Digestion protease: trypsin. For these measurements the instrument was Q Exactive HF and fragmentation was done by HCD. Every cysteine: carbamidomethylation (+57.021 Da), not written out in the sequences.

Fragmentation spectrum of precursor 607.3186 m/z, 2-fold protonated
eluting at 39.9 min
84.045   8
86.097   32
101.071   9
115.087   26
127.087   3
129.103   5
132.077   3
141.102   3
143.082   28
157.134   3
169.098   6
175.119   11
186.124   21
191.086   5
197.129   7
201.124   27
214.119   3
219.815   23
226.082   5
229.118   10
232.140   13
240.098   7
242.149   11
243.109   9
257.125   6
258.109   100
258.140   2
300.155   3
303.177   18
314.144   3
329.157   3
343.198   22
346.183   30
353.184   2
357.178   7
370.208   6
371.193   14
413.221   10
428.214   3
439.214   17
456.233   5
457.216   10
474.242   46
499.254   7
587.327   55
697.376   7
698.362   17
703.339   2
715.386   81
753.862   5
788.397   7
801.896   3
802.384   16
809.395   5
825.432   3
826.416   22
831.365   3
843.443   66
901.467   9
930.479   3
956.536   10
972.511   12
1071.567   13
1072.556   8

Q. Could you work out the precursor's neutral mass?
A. Evaluating 2 × (m/z − 1.00728) gives 1212.623 Da.

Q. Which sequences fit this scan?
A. AADLQQLQNGR
Probability: 0.99
Competing matches: nothing close

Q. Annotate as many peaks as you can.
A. 175.119 [y1], 232.140 [y2], 346.183 [y3], 474.242 [y4], 587.327 [y5], 715.386 [y6], 843.443 [y7], 956.536 [y8], 143.082 [b2], 258.109 [b3], 371.193 [b4], 499.254 [b5], 329.157 [y3-NH3], 456.233 [y4-H2O], 457.216 [y4-NH3], 698.362 [y6-NH3], 826.416 [y7-NH3], 240.098 [b3-H2O], 353.184 [b4-H2O], 115.087 [a2], 343.198 [a4], 201.124 [internal-DL-CO], 229.118 [internal-DL], 242.149 [internal-LQ], 243.109 [internal-QN], 257.125 [internal-QQ], 300.155 [internal-ADL], 357.178 [internal-DLQ], 370.208 [internal-LQQ], 428.214 [internal-ADLQ], 84.045 [imm. Q-NH3], 86.097 [imm. L/I], 101.071 [imm. Q]

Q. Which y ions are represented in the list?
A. y1, y2, y3, y4, y5, y6, y7 and y8.

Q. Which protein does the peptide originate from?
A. Enoyl-CoA delta isomerase 1, mitochondrial (Dmel\CG4598, Q9VL68), residues 237 to 247.